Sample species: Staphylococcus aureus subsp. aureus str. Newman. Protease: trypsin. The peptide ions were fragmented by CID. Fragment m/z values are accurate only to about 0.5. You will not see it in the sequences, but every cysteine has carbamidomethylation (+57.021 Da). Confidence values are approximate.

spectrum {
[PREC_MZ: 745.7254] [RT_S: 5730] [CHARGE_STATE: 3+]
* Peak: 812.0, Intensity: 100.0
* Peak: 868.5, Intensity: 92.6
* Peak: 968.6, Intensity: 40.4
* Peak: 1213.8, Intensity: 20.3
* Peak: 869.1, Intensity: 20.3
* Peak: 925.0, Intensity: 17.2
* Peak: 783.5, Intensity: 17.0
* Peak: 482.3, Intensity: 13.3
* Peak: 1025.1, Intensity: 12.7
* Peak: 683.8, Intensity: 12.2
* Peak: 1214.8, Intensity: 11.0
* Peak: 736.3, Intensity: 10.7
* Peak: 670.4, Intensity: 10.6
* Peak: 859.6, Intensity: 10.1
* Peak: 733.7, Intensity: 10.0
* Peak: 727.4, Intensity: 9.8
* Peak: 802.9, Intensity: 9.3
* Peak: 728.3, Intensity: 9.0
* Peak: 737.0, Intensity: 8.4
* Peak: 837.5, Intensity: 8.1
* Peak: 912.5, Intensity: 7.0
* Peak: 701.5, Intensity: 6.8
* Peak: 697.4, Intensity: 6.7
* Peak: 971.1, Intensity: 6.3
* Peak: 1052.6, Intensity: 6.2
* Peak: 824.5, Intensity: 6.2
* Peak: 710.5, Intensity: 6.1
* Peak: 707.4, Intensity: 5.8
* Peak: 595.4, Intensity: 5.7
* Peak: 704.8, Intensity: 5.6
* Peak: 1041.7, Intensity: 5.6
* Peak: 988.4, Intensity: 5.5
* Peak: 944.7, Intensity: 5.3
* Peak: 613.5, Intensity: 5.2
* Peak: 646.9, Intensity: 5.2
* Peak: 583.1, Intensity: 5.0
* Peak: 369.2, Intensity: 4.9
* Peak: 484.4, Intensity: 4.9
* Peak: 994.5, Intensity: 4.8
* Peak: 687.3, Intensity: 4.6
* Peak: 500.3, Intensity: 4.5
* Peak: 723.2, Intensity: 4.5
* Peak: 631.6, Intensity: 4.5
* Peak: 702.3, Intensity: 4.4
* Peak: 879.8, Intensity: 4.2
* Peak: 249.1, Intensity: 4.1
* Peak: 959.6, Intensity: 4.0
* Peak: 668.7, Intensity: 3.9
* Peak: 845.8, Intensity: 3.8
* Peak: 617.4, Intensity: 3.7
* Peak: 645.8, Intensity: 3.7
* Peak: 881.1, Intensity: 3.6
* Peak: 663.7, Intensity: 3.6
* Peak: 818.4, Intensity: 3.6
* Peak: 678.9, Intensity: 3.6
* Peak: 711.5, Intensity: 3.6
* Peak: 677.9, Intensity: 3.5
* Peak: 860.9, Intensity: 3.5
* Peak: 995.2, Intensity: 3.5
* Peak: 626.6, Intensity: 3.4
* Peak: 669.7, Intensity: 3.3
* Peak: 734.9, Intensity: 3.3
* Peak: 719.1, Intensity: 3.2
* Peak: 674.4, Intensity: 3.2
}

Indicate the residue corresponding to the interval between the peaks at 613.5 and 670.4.
With a residue mass of 57.0, glycine (G) matches the gap of 56.9.

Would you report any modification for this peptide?
No reportable modification.

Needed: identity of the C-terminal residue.
K (lysine).

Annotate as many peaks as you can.
646.9 y10^2, 697.4 y11^2, 783.5 y13^2, 812.0 y14^2, 868.5 y15^2, 925.0 y16^2, 968.6 y17^2, 1025.1 y18^2, 683.8 y18^3, 500.3 b5, 613.5 b6, 670.4 b7, 802.9 y14-H2O^2, 859.6 y15-H2O^2, 369.2 b4-H2O, 482.3 b5-H2O, 595.4 b6-H2O, 824.5 b9-H2O

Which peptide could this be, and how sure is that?
GEISIIGATTQDEYRNNILK
Estimated confidence: 99%